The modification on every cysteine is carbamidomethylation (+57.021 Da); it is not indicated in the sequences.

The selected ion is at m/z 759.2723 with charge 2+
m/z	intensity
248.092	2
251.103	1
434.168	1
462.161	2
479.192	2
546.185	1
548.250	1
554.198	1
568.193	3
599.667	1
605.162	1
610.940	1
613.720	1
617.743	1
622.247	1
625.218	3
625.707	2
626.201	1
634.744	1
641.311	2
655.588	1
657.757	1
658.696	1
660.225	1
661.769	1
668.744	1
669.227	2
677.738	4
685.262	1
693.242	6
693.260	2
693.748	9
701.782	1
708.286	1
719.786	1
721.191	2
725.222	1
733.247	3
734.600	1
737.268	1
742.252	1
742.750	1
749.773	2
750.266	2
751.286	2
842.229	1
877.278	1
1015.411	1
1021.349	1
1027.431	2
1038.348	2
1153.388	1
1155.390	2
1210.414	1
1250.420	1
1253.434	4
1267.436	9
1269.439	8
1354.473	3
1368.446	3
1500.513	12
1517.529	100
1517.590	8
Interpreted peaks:
- 248.09: y2 +DN
- 605.16: y4 +NY[+79.9663]
- 1153.39: y8
- 1210.41: y9 +G
- 1267.44: y10 +G
- 1354.47: y11 +S
- 677.74: y11^2
- 251.10: b2 +YS
- 479.19: b5 +GGN
- 1027.43: b9
- 693.24: b11^2 +Y[+79.9663]D
- 1021.35: y7-H2O
- 568.19: y8-H2O^2
- 1250.42: y10-NH3
- 625.71: y10-NH3^2
- 668.74: y11-H2O^2
- 669.23: y11-NH3^2
- 462.16: b5-NH3
- 625.22: b6-NH3
- 1253.43: b10-NH3
- 1368.45: b11-NH3
- 750.27: precursor-H2O^2
- 1517.53: precursor
- 693.75: b11^2+i
ID: YSGGNYRDNY[+79.9663]DN
Match probability: 0.70
Other possibilities: YSGGNY[+79.9663]RDNYDN (0.30)
The doubt is over which residue is modified.
Measured neutral mass: 1516.530 Da

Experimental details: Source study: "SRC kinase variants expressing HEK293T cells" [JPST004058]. Sample from Homo sapiens. Conditions of this sample: strain: HEK293T; material: cell lysate; extract: TiO2 phosphopeptide enrichment. Peptides were generated by digestion with trypsin.